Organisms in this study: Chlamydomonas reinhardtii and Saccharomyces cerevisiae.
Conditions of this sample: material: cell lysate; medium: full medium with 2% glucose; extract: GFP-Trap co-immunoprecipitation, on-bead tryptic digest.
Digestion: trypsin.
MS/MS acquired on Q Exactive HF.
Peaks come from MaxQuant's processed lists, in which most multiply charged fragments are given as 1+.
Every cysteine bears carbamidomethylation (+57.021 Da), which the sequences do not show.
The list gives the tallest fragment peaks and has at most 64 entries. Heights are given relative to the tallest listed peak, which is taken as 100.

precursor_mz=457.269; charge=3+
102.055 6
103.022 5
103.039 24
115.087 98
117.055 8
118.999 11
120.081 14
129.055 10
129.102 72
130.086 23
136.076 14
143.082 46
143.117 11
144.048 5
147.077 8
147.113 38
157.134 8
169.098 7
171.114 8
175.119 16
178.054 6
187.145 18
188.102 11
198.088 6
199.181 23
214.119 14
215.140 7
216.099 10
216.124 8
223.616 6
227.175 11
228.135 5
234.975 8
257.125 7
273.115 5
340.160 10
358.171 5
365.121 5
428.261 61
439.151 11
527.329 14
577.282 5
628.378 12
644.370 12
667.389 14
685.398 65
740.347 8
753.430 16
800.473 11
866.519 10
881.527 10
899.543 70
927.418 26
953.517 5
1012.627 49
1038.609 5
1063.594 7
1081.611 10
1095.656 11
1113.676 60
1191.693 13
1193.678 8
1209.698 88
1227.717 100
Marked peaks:
- 147.113: y1 +K
- 644.370: y6
- 800.473: y7 +R
- 899.543: y8 +V
- 1012.627: y9 +L
- 1113.676: y10 +T
- 1227.717: y11 +N
- 143.082: b1 +[Carbamyl]-V
- 257.125: b2 +N
- 358.171: b3 +T
- 129.102: y1-H2O
- 130.086: y1-NH3
- 881.527: y8-H2O
- 1095.656: y10-H2O
- 1209.698: y11-H2O
- 340.160: b3-H2O
- 115.087: a1
- 685.398: precursor^2+
- 187.145: int. TL-CO
- 188.102: int. NT-CO
- 198.088: int. NT-H2O
- 215.140: int. TL
- 216.099: int. NT
Rank 1: [Carbamyl]-VNTLVRPNGTKK (very likely)
Mods: carbamylation on the N-terminus | Bond coverage: 7 of 11 | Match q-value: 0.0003